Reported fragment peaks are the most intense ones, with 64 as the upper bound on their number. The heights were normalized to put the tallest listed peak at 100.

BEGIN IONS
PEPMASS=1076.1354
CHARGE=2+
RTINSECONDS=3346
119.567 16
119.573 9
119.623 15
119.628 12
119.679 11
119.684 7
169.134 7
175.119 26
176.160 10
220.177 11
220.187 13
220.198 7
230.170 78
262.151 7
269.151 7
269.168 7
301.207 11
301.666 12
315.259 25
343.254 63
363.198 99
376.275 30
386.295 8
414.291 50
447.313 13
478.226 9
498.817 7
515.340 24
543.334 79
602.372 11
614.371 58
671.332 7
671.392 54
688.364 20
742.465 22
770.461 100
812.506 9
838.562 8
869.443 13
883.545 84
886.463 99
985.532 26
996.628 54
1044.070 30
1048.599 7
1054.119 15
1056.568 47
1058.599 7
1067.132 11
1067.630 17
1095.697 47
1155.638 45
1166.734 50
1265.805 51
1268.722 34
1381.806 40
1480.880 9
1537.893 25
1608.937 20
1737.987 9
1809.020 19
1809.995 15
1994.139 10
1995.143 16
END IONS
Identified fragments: 770.461 b6+, 363.198 y3+, 886.463 y8+, 883.545 b7+, 543.334 b3+, 230.170 intact tag, 343.254 b1+, 614.371 b4+, 996.628 b8+, 671.392 b5+, 1265.805 b11+, 414.291 b2+, 1166.734 b10+, 1095.697 b9+, 1056.568 y10+, 1155.638 y11+, 1381.806 y13+, 1268.722 y12+, 985.532 y9+, 175.119 y1+, 315.259 a1+, 1537.893 y15+, 515.340 a3+, 742.465 a6+, 688.364 y6+, 1608.937 y16+, 1809.020 y18+, 1067.630 precursor-NH3++, 869.443 y8-NH3+, 1067.132 precursor-H2O++, 1737.987 y17+, 1480.880 y14+, 478.226 y4+, 386.295 a2+, 262.151 y2+, 671.332 y6-NH3+
Peptide call: [+229.1629]-LAEAGVIIVAVPTPIDTSR
Confidence in the match: very strong, 99%
Runners-up: none
Chemical formula: C94[13C]4H168N23[15N]O29 | Precursor mass error: +2.3 ppm | From protein: Nucleotide sugar dehydrogenase (DQK91_13895, A0A6P1ZHS2) | Order taken from the database: P12-T13, P14-I15

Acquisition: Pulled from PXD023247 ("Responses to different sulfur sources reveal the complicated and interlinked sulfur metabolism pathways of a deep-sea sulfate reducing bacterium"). organism=Oceanidesulfovibrio marinus. Recorded for this sample: run type: fraction series; strain: CS1; material: cells. Digest: trypsin. Spectra were acquired by HCD fragmentation; the instrument was Q Exactive Plus.